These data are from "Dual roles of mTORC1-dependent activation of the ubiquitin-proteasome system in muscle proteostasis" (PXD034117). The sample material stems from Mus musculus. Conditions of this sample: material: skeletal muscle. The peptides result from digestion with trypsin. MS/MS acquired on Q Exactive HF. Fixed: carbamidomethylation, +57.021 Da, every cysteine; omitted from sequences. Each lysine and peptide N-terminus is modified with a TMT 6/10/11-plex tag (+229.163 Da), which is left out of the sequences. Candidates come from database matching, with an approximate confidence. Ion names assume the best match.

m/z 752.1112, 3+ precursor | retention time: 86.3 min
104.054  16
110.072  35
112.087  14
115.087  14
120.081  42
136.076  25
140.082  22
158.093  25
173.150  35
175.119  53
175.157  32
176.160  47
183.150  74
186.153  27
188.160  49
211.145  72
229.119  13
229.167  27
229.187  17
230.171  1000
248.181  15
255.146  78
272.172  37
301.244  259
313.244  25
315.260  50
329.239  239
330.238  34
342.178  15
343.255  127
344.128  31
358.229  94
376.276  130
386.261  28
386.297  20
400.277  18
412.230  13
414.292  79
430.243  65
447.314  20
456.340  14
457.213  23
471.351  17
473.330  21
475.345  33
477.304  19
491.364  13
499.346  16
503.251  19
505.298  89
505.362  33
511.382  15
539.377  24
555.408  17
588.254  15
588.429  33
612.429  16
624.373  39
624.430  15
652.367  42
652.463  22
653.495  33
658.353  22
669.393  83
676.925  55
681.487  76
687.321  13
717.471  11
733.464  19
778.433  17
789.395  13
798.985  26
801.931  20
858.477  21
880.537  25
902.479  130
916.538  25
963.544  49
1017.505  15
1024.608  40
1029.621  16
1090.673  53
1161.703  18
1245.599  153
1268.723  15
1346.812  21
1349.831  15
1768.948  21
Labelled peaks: 175.119: y1 | 272.172: y2 | 430.243: y4 | 658.353: y6 | 789.395: y7 | 902.479: y8 | 1017.505: y9 | 1245.599: y11 | 801.931: y12++ | 858.477: y13++ | 963.544: y15++ | 329.239: b1 | 539.377: b3 | 652.463: b4 | 505.362: b5++ | 676.925: b8++ | 733.464: b9++ | 798.985: b10++ | 158.093: y1-NH3 | 255.146: y2-NH3 | 342.178: y3-NH3 | 412.230: y4-H2O | 301.244: a1 | 511.382: a3 | 344.128: internal PMD | 457.213: internal PMDL | 588.254: internal PMDLM | 681.487: internal PILK | 687.321: internal PMDLMV | 104.054: imm. M | 112.087: imm. R-NH3 | 230.171: cleaved tag
Putative IDs: {"VPILKPMDLMVEASPR": "confident"}
Modifications: only the fixed ones | Formula: C96[13C]8H178N22[15N]2O26S2 | Monoisotopic mass: 2253.2995 Da | Mass error: +5.5 ppm | Share of listed intensity explained: 57% | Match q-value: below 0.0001 | Protein match: Serine/threonine-protein phosphatase 2A 55 kDa regulatory subunit B delta isoform (Ppp2r2d, Q925E7) | Residues: 160-175 | Protein's organism: Mus musculus | Precursor neutral mass: 2253.312 Da